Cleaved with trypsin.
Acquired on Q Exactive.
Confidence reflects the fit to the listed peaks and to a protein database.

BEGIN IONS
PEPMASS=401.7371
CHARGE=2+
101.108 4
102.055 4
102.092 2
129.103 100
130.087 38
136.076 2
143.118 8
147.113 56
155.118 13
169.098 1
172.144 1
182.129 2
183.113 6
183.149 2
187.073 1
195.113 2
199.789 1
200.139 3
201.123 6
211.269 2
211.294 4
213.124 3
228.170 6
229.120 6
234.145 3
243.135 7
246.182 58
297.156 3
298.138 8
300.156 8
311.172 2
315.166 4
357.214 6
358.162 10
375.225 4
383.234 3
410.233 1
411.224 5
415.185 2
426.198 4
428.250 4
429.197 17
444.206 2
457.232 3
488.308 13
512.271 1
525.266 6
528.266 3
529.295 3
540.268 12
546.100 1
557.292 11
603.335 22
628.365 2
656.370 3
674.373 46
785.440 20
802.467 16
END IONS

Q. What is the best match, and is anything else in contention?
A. KADIEVK (high)

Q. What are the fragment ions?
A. 129.10 [y1-H2O]; 246.18 [y2]; 147.11 [y1]; 674.37 [y6]; 130.09 [y1-NH3]; 603.34 [y5]; 429.20 [int(ADIE)]; 802.47 [p]; 488.31 [y4]; 540.27 [b5-NH3]; 557.29 [b5]; 358.16 [int(DIE)]; 298.14 [b3-NH3]; 300.16 [int(ADI)]; 243.14 [int(IE)]; 229.12 [int(DI)]; 357.21 [y3-H2O]; 201.12 [int(DI-CO)]; 183.11 [b2-NH3]; 228.17 [y2-H2O]; 411.22 [b4-NH3]; 101.11 [a1]; 102.06 [immonium E]; 375.23 [y3]; 315.17 [b3]; 428.25 [b4]; 297.16 [b3-H2O]; 529.30 [a5]; 200.14 [b2]; 457.23 [int(DIEV)]; 182.13 [b2-H2O]; 187.07 [int(AD)]; 172.14 [a2]